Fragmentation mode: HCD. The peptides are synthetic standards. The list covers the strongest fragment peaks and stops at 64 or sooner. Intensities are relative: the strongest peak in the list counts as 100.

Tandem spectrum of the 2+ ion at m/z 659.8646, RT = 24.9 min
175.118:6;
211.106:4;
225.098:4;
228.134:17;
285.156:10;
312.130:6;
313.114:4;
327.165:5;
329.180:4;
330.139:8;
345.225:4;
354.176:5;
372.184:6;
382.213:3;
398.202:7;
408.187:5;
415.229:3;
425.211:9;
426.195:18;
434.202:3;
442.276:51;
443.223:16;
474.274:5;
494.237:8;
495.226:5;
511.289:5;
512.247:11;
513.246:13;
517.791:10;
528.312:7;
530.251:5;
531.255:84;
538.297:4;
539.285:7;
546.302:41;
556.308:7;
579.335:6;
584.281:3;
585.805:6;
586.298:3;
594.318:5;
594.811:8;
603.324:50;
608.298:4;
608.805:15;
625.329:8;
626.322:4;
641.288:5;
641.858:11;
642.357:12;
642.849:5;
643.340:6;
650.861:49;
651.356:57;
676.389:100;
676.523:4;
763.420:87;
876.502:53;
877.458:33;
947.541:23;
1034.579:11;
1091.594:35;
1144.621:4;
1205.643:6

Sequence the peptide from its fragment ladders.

Neutral precursor mass: 1317.715 Da, from m/z 659.8646 at charge 2+.

y series (read from the C-terminus; start 19.018, water plus a proton):
y1 175.118: +156.100 = R
y3 345.225: +170.107 = maybe A + V, or G + L/I; order not shown
y4 442.276: +97.051 = P
y5 579.335: +137.059 = H
y6 676.389: +97.054 = P
y7 763.420: +87.031 = S
y8 876.502: +113.082 = L/I
y9 947.541: +71.039 = A
y10 1034.579: +87.038 = S
y11 1091.594: +57.015 = G
y12 1205.643: +114.049 = N
Step from the final y ion to the whole peptide (MH+): 113.08 = L/I

Take a proton (1.007) as the start and read the b series from the N-terminus:
b2 228.134: +227.127 = maybe A + R, or L/I + N, or Q + V; order not shown
b3 285.156: +57.022 = G
b4 372.184: +87.028 = S
b5 443.223: +71.039 = A
b6 556.308: +113.085 = L/I
b7 643.340: +87.032 = S
b9 877.458: +234.118 = maybe A + Y, or F + S, or H + P; order not shown
b(n) 1144.621: +267.163 = an unread stretch
Remaining mass between the last b ion and MH+ - H2O: 156.09 = R

From these steps alone: LNGSALSPHP[gap 170.107]R. I and L are not distinguished.

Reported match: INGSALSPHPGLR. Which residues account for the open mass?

170.107 Da is GL, whose residues add up to 170.106.
The peptide's calculated mass is 1317.715 Da.

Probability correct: 0.99
Assignments: y1 (175.118), b2-NH3 (211.106), b2 (228.134), b3 (285.156), internal GSAL (329.180), internal NGSA (330.139), y3 (345.225), b4-H2O (354.176), b4 (372.184), y7 2+ (382.213), a5 (415.229), b5-H2O (425.211), b5-NH3 (426.195), y4 (442.276), b5 (443.223), y9 2+ (474.274), y10 2+ (517.791), a6 (528.312), b6-H2O (538.297), b6-NH3 (539.285), y11 2+ (546.302), b6 (556.308), y5 (579.335), y12-H2O 2+ (594.318), y12-NH3 2+ (594.811), y12 2+ (603.324), b7-H2O (625.329), b7-NH3 (626.322), b7 (643.340), precursor-H2O 2+ (650.861), precursor-NH3 2+ (651.356), y6 (676.389), y7 (763.420), y8 (876.502), b9 (877.458), y9 (947.541), y10 (1034.579), y11 (1091.594), b12 (1144.621), y12 (1205.643)